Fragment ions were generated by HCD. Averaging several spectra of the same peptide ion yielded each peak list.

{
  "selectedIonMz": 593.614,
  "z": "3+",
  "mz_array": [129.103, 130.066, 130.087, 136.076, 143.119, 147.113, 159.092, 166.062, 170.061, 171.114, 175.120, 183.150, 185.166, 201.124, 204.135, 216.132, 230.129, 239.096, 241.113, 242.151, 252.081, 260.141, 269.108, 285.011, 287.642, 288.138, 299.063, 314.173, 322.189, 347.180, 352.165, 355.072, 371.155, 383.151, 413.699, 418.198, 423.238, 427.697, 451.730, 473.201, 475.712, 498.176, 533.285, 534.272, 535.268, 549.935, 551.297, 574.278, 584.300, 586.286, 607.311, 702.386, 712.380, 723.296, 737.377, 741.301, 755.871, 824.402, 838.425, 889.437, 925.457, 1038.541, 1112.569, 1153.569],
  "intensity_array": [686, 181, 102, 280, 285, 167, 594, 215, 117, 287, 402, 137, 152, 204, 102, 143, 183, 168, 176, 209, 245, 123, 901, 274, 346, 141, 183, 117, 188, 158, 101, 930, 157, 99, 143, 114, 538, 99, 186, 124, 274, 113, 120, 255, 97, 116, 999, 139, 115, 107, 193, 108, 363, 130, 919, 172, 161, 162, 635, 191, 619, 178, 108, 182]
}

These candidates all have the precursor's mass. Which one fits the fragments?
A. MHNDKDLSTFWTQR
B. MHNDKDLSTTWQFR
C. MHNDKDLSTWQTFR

Choose C, MHNDKDLSTWQTFR. Matched b and y ion counts: 14 for A, 15 for B and 17 for C.

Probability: 0.99
Ions assigned: 159.092 [W immonium], 175.120 [y1], 201.124 [int(LS)], 241.113 [a2], 260.141 [int(TW-CO)], 269.108 [b2], 288.138 [int(TW)], 322.189 [y2], 371.155 [b6++], 383.151 [b3], 423.238 [y3], 427.697 [b7++], 473.201 [int(NDKD)], 498.176 [b4], 533.285 [y4-H2O], 534.272 [y4-NH3], 535.268 [y4-NH3 isotope], 549.935 [y13+++], 551.297 [y4], 723.296 [b6-H2O], 737.377 [y5], 741.301 [b6], 755.871 [y12++], 824.402 [y13++], 838.425 [y6], 925.457 [y7], 1038.541 [y8], 1153.569 [y9]